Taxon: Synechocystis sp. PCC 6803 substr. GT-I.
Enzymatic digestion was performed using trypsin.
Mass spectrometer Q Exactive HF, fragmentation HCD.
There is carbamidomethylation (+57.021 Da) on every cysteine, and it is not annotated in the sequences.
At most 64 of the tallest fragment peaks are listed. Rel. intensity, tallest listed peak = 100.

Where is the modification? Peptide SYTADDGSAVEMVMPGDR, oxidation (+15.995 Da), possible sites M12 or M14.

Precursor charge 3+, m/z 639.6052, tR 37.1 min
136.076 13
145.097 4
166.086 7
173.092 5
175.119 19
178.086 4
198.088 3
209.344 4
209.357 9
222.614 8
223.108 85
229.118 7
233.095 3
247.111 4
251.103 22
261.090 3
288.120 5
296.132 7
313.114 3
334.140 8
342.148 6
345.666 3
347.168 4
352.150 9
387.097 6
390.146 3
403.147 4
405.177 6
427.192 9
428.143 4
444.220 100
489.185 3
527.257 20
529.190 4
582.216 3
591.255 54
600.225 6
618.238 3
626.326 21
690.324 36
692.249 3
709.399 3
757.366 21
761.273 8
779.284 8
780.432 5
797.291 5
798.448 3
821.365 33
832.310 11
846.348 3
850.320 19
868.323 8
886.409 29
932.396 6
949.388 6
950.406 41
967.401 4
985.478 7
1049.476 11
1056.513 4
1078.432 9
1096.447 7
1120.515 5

Result: site M14, SYTADDGSAVEMVM[+15.9949]PGDR. y5^2+ at 296.132, y5 at 591.255 and y6 at 690.324 can be matched with the modification on M14, but not with it on M12.

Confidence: 99%
Annotation: y1 +R = 175.119, y3 +GD = 347.168, y4 +P = 444.220, y4^2+ = 222.614, y5 +M[+15.9949] = 591.255, y5^2+ = 296.132, y6 +V = 690.324, y6^2+ = 345.666, y7 +M = 821.365, y8 +E = 950.406, y9 +V = 1049.476, y10 +A = 1120.515, b2 +SY = 251.103, b3 +T = 352.150, b8 = 797.291, b10 +AV = 967.401, b11 +E = 1096.447, y4-17 = 427.192, y5-64 = 527.257, y6-64 = 626.326, y7-64 = 757.366, y8-64 = 886.409, y8-18 = 932.396, y9-64 = 985.478, y10-64 = 1056.513, b2-18 = 233.095, b3-18 = 334.140, b4-18 = 405.177, b7-18 = 692.249, b8-18 = 779.284, b9-18 = 850.320, b10-18 = 949.388, b11-18 = 1078.432, a2 = 223.108, int TA-28 = 145.097, int TA = 173.092, int VE = 229.118, int VM[+15.9949] = 247.111, int EM = 261.090, int TAD = 288.120, int TADD = 403.147, Y immonium = 136.076